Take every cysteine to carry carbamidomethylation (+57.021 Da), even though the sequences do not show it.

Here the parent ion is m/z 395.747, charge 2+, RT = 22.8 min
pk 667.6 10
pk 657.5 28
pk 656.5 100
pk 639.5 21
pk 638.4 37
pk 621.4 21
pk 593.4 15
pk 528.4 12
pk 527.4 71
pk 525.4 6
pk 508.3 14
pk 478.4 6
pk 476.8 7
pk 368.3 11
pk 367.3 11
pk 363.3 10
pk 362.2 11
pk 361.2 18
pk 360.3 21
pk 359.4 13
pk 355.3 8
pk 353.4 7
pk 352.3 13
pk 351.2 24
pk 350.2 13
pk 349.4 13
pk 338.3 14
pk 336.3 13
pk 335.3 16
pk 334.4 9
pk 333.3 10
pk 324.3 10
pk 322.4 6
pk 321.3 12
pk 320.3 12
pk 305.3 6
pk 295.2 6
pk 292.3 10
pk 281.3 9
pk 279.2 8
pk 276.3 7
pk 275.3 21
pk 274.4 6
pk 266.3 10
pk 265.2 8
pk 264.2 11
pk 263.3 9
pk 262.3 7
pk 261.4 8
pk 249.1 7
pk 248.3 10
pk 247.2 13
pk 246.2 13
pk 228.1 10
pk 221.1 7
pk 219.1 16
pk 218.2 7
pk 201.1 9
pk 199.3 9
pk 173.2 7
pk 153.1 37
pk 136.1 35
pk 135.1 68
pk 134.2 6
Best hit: K[Label:13C(6)]EGGFLK[Label:13C(6)] (confidence 0.99)
Modified residues: a heavy SILAC label on K1 and a heavy SILAC label on K7; Formula: C24[13C]12H59N9O10; Calculated mass: 789.4787 Da; Matched intensity: 48%; Neutral mass: 789.479 Da
Assignments:
153.1 y1
266.3 y2
527.4 y5
656.5 y6
264.2 b2
321.3 b3
525.4 b5
638.4 b6
135.1 y1-18
246.2 b2-18
360.3 b4-18
508.3 b5-17
621.4 b6-17
528.4 y5+i
639.5 b6+i
657.5 y6+i

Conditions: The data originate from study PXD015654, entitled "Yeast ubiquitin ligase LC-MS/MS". Organism(s): Saccharomyces cerevisiae. Sample details: material: cells; medium: synthetic complete medium (SILAC light/heavy); time: early logarithmic phase. Proteolytic enzyme: trypsin. The peptide ions were fragmented by CID; the mass spectrometer was LTQ Orbitrap Velos. Low-resolution MS/MS; allow 0.5 m/z on fragment masses.